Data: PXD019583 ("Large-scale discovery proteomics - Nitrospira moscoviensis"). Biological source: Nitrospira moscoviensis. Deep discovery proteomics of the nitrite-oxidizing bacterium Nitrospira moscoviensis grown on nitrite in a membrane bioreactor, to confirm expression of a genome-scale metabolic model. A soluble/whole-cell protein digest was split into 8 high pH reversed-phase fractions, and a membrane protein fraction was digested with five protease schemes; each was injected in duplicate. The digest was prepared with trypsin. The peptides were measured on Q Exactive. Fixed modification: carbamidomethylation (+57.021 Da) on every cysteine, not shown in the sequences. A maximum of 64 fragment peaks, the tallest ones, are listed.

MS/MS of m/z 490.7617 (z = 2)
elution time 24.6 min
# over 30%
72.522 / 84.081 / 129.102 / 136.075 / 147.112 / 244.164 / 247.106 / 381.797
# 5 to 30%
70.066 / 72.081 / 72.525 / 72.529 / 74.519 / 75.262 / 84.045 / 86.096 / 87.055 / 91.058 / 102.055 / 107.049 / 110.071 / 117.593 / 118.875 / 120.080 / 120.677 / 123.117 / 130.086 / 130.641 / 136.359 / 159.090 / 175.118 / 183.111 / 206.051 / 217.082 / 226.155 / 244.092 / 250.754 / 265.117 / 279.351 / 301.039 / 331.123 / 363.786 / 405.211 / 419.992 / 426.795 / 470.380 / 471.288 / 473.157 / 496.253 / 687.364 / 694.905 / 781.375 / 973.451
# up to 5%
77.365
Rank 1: KAVADWYK (90%)
Mods: none
Monoisotopic mass: 979.5127 Da
Mass error: -3.9 ppm
Cleavages seen: 3 of 7
Protein's organism: Nitrospira moscoviensis
Neutral mass: 979.509 Da
Order taken from the database: K1-A2, V3-D5, W6-Y7
Fragment annotation: immonium V (72.081); immonium K-NH3 (84.081); y1-H2O (129.102); y1-NH3 (130.086); immonium Y (136.075); y1 (147.112); immonium W (159.090); b2-NH3 (183.111); y3 (496.253); y6 (781.375)